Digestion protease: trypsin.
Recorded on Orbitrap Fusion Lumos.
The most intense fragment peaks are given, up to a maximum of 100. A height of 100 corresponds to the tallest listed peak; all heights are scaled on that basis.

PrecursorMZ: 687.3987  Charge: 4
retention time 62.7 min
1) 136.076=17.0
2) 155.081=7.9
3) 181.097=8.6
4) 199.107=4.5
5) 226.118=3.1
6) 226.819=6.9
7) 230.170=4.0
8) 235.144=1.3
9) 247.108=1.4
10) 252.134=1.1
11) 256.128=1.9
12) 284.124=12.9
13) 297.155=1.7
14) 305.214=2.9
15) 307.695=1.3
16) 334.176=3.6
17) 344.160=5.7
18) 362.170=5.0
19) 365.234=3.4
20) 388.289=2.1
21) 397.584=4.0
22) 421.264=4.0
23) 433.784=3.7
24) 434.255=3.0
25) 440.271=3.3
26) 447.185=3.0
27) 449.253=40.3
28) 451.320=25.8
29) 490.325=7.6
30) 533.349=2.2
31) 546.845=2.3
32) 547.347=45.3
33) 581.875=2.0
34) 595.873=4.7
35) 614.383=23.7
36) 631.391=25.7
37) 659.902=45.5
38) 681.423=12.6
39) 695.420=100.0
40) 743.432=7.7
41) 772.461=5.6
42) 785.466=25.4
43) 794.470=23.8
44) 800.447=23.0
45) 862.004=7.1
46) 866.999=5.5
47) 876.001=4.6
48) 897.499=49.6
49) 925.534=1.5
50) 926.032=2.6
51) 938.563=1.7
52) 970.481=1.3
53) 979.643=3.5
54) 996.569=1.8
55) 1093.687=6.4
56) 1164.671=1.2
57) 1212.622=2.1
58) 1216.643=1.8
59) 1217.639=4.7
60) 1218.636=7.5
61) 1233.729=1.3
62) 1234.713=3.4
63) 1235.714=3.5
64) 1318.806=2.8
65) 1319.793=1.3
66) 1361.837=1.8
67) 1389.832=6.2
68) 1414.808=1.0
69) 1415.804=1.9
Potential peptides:
1. (tmtpro)-EK(tmtpro)INPAGAPTYVPGEYK(tmtpro), 0.90
PTMs: a TMTpro tag on the N-terminus, a TMTpro tag on K2 and a TMTpro tag on K17; Bonds covered: 15 of 16; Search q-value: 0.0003; Measured neutral mass: 2745.566 Da; Residues the ladder does not order: P9-T10
Fragment assignments: Y immonium = 136.076; int(PG) = 155.081; int(PT-H2O) = 181.097; int(PT) = 199.107; int(PAG) = 226.118; int(PGE) = 284.124; int(PAGA) = 297.155; tag ion = 305.214; y2^2 = 307.695; int(PTY-H2O) = 344.160; int(PTY) = 362.170; b2^2 = 433.784; b1 = 434.255; int(PGEY) = 447.185; y5^2 = 449.253; y1 = 451.320; b3^2 = 490.325; b4^2 = 547.347; b5^2 = 595.873; y2 = 614.383; b6^2 = 631.391; b7^2 = 659.902; b8^2 = 695.420; y3 = 743.432; b10-H2O^2 = 785.466; b10^2 = 794.470; y4 = 800.447; b11-H2O^2 = 866.999; b11^2 = 876.001; y5 = 897.499; b12^2 = 925.534; b12^2 M+1 = 926.032; b3 = 979.643; y6 = 996.569; b4 = 1093.687; b7 = 1318.806; a8 = 1361.837; b8 = 1389.832